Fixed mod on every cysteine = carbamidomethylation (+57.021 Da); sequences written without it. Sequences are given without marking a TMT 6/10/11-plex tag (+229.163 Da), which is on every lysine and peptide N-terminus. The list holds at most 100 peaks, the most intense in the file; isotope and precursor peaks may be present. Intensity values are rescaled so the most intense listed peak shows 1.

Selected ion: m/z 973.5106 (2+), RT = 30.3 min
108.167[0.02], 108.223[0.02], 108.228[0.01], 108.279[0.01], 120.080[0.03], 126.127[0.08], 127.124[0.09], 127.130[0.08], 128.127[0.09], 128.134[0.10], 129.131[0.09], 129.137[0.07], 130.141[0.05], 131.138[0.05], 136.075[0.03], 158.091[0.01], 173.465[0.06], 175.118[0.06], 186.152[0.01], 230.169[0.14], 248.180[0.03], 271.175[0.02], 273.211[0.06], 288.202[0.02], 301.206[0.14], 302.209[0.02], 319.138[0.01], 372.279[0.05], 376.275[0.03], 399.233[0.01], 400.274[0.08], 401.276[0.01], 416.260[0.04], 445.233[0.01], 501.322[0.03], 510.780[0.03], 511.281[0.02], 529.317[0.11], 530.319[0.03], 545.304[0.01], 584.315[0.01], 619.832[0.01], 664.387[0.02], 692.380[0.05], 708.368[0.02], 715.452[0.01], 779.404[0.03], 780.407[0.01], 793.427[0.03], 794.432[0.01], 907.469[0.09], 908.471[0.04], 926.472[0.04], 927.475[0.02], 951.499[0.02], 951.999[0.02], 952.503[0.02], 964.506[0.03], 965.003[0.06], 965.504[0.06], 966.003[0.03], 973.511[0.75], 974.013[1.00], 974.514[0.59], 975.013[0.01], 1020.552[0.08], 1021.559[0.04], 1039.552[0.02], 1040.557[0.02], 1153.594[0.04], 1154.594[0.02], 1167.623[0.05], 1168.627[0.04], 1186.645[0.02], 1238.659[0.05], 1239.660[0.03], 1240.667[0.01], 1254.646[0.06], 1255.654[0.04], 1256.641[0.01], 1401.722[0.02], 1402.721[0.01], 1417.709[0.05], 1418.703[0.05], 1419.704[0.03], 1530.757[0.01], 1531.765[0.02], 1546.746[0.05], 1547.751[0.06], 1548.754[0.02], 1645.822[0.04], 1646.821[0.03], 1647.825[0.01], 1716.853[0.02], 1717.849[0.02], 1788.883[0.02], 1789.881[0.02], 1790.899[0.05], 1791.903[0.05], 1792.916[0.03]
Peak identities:
175.118 → y1
288.202 → y2
416.260 → y3
545.304 → y4
708.368 → y5
779.404 → y6
926.472 → y7
1039.552 → y8
1153.594 → y9
1254.646 → y10
1417.709 → y11
1546.746 → y12
1645.822 → y13
301.206 → b1
400.274 → b2
529.317 → b3
692.380 → b4
793.427 → b5
907.469 → b6
1020.552 → b7
1167.623 → b8
1238.659 → b9
1401.722 → b10
1530.757 → b11
158.091 → y1-NH3
271.175 → y2-NH3
399.233 → y3-NH3
273.211 → a1
372.279 → a2
501.322 → a3
664.387 → a4
964.506 → parent-H2O++
965.003 → parent-NH3++
973.511 → parent++
120.080 → F immonium
136.075 → Y immonium
230.169 → intact tag
126.127 → reporter ion
127.124 → reporter ion
127.130 → reporter ion
128.127 → reporter ion
128.134 → reporter ion
129.131 → reporter ion
129.137 → reporter ion
130.141 → reporter ion
131.138 → reporter ion
302.209 → b1 isotope
401.276 → b2 isotope
530.319 → b3 isotope
780.407 → y6 isotope
794.432 → b5 isotope
908.471 → b6 isotope
927.475 → y7 isotope
965.504 → parent-NH3++ isotope
966.003 → parent-NH3++ 2nd isotope
974.013 → parent++ isotope
974.514 → parent++ 2nd isotope
975.013 → parent++ 3rd isotope
1021.559 → b7 isotope
1040.557 → y8 isotope
1154.594 → y9 isotope
1168.627 → b8 isotope
1239.660 → b9 isotope
1240.667 → b9 2nd isotope
1255.654 → y10 isotope
1402.721 → b10 isotope
1418.703 → y11 isotope
1419.704 → y11 2nd isotope
1531.765 → b11 isotope
1547.751 → y12 isotope
1548.754 → y12 2nd isotope
1646.821 → y13 isotope
1647.825 → y13 2nd isotope
Interpretation: AVEYTNLFAYEQIR
P(correct): 0.99
Modified residues: only the fixed ones; Mass error: -4.2 ppm; Share of listed intensity explained: 90%; Backbone bonds with an ion: 13 of 13; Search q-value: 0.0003; Protein: AP-1 complex subunit gamma (CTHT_0067850, G0SGW9); Observed mass: 1945.007 Da

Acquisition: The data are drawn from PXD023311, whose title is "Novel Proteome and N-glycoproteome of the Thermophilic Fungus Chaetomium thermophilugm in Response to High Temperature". organism=Thermochaetoides thermophila. Sample details: strain: CGMCC 3.17990; material: mycelium; medium: CCM medium; time: 3 days growth; temperature: 30, 50 and 55 °C mixed in one TMT set; fraction: 7. Digestion protease: trypsin. The peptide ions were fragmented by HCD; the mass spectrometer was Q Exactive Plus.